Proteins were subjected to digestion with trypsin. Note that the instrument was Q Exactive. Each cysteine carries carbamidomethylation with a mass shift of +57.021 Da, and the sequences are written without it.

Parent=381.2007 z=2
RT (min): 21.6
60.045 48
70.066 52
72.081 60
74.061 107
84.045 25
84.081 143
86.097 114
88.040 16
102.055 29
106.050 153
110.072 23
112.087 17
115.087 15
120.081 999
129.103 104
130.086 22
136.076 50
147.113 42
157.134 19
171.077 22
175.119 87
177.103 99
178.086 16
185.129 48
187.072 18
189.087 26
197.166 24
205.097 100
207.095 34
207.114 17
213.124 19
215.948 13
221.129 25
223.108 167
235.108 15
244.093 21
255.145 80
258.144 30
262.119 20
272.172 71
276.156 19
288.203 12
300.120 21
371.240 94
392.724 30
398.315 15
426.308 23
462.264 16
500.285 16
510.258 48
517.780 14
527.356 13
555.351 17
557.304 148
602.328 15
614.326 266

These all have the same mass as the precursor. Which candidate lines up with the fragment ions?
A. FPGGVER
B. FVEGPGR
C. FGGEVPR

Option C. Per candidate, the matched b and y ions number 2 for A, 2 for B and 8 for C.

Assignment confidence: 99%
Fragment ions: 70.066: P immonium; 72.081: V immonium; 84.045: E-H2O immonium; 102.055: E immonium; 112.087: R-NH3 immonium; 120.081: F immonium; 175.119: y1; 177.103: a2; 187.072: int GE; 205.097: b2; 244.093: int GGE; 255.145: y2-NH3; 262.119: b3; 272.172: y2; 371.240: y3; 500.285: y4; 557.304: y5; 614.326: y6